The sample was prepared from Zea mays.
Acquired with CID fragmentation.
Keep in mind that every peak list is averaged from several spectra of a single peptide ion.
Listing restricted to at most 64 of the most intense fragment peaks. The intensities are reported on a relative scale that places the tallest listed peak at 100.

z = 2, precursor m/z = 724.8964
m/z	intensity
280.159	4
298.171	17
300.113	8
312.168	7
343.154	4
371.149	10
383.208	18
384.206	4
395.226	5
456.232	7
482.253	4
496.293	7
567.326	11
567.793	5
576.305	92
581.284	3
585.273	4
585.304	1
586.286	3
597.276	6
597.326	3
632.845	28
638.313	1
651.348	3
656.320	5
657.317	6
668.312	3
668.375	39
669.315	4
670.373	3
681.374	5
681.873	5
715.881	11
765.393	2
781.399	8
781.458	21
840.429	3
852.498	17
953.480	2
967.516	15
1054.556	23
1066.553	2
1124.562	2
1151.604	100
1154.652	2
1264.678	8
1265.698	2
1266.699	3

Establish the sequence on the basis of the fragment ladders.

The precursor is at m/z 724.8964, its charge is 2+, and its neutral mass is 1447.778 Da.

Beginning at water plus a proton (19.018), read the y ions from the C-terminus:
y2 312.168: +293.150 = a gap that could be H + R
y3 383.208: +71.040 = A
y4 496.293: +113.085 = L/I
y5 567.326: +71.033 = A
y6 668.375: +101.049 = T
y7 781.458: +113.083 = L/I
y8 852.498: +71.040 = A
y9 967.516: +115.018 = D
y10 1054.556: +87.040 = S
y11 1151.604: +97.048 = P
y12 1264.678: +113.074 = L/I
The last y ion falls 184.11 short of MH+, which corresponds to a gap that could be A + L/I

The b-ion series, read from the N-terminus, with a start of 1.007 (one proton):
b? 298.171: +297.164 = a gap that this step does not resolve
b? 395.226: +97.055 = P
b? 482.253: +87.027 = S
b? 597.276: +115.023 = D
b? 668.312: +71.036 = A
b? 781.399: +113.087 = L/I
b? 953.480: +172.081 = a gap that could be A + T
b? 1066.553: +113.073 = L/I
Mass difference, last b ion to MH+ minus H2O: 364.22 = a gap that this step does not resolve

These steps get as far as [184.11 Da]LPSDALTALA[293.150 Da], leaving the gaps open. Leu and Ile weigh the same, so both are written L.

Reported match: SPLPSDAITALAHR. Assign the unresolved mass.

The gap of 184.11 is SP, calculated 184.085.
The gap of 293.150 is HR, calculated 293.160.
The peptide's calculated mass is 1447.778 Da.

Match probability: 0.99
Assigned peaks:
280.16: b3-H2O+
298.17: b3+
300.11: PSD internal
312.17: y2+
371.15: PSDA internal
383.21: y3+
384.21: y3+ isotope
395.23: b4+
482.25: b5+
496.29: y4+
567.33: y5+
567.79: y11-NH3++
576.31: y11++
581.28: PLPSDA internal
585.27: PSDAIT internal
586.29: PSDAIT internal isotope
597.28: b6+
632.85: y12++
651.35: y6-NH3+
668.31: b7+
668.38: y6+
681.37: y13++
681.87: y13++ isotope
715.88: precursor-H2O++
781.40: b8+
781.46: y7+
852.50: y8+
953.48: b10+
967.52: y9+
1054.56: y10+
1066.55: b11+
1151.60: y11+
1264.68: y12+
1265.70: y12+ isotope